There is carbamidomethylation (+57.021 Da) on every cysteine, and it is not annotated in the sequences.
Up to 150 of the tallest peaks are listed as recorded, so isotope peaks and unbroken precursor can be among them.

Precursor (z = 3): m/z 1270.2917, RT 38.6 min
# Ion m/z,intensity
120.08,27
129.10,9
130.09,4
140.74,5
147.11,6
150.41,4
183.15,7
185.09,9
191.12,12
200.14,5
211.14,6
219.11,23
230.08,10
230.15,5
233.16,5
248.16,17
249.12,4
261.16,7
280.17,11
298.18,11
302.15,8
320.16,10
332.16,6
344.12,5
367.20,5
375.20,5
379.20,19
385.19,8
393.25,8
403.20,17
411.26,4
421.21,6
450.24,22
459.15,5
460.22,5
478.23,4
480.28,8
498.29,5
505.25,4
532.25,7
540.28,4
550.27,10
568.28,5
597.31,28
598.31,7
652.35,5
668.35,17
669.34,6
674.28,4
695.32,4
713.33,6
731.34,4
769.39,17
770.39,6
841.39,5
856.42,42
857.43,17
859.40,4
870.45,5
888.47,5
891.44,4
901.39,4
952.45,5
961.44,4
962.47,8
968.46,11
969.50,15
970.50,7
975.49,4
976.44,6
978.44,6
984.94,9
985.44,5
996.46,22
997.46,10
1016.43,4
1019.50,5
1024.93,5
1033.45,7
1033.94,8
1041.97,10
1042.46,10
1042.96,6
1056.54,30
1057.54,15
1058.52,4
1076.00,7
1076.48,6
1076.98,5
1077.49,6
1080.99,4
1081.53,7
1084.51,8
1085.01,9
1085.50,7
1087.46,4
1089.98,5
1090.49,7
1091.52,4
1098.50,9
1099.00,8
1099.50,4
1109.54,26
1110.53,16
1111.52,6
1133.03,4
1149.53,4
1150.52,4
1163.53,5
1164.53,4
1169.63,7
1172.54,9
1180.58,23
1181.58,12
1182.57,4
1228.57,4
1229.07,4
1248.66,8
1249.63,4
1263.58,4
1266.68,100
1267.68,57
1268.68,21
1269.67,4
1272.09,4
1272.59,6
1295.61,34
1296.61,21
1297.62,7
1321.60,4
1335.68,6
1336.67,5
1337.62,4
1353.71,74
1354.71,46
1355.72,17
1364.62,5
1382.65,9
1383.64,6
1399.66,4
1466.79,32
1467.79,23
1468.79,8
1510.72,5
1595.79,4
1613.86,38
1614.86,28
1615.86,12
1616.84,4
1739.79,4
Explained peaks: y1 +K (147.11) | y2 +T (248.16) | y3 +M (379.20) | y4 +A (450.24) | y5 +F (597.31) | y6 +A (668.35) | y7 +T (769.39) | y8 +S (856.42) | y9 +I (969.50) | y10 +S (1056.54) | y11 +L (1169.63) | y12 +P (1266.68) | y13 +S (1353.71) | y14 +L (1466.79) | y15 +F (1613.86) | b2 +FA (219.11) | b3 +T (320.16) | b4 +T (421.21) | b5 +F (568.28) | b6 +Y (731.34) | b7 +Q (859.40) | b8 +H (996.46) | b9 +L (1109.54) | b10 +A (1180.58) | b11 +D (1295.61) | b12 +S (1382.65) | b13 +K (1510.72) | b15 +ND (1739.79) | b17++ +ND (984.94) | b18++ +N (1041.97) | b19++ +I (1098.50) | b22++ +FLS (1272.09) | y1-H2O (129.10) | y1-NH3 (130.09) | y2-H2O (230.15) | y12-H2O (1248.66) | b3-H2O (302.15) | b4-H2O (403.20) | b5-H2O (550.27) | b6-H2O (713.33) | b7-H2O (841.39) | b8-H2O (978.44) | b9-H2O (1091.52) | b12-H2O (1364.62) | b18-NH3++ (1033.45) | b22-NH3++ (1263.58) | a2 (191.12) | a5 (540.28) | a8 (968.46) | internal PL-CO (183.15) | internal SP (185.09) | internal PL (211.14) | internal ND (230.08) | internal IF-CO (233.16) | internal TF (249.12) | internal IF (261.16) | internal LSP-H2O (280.17) | internal LSP (298.18) | internal NDN (344.12) | internal NIF (375.20) | internal LSPL (411.26) | internal NDND (459.15) | internal PLSIS (498.29) | imm F (120.08) | y5 13C (598.31) | y7 13C (770.39) | y8 13C (857.43) | y9 13C (970.50) | b17++ 13C (985.44) | b8 13C (997.46) | y10 13C (1057.54) | b19++ 13C (1099.00) | b19++ 13C2 (1099.50) | b10 13C (1181.58) | y12 13C (1267.68) | y12 13C2 (1268.68) | b22++ 13C (1272.59) | b11 13C (1296.61) | b11 13C2 (1297.62) | y13 13C (1354.71) | y13 13C2 (1355.72) | y14 13C (1467.79) | y14 13C2 (1468.79) | y15 13C (1614.86) | y15 13C2 (1615.86)
Rank 1: FATTFYQHLADSKNDNDNIFLSPLSISTAFAMTK [almost certain, 99%]
Cleavages seen: 30 of 33; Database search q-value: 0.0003; Source protein: Antithrombin-III (SERPINC1, P01008); Location: 90-123; Protein's organism: Homo sapiens; Observed mass: 3807.853 Da; Order not fixed by the main ion series: F1-A2, N14-D15, N16-D17

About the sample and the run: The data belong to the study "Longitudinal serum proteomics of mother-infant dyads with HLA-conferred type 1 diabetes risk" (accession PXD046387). Taxonomy: Homo sapiens. Experimental condition: material: serum; clinical group: HLA-conferred type 1 diabetes risk. For digestion, trypsin was used. Mass spectrometer: Q Exactive HF. Fragmentation method: HCD.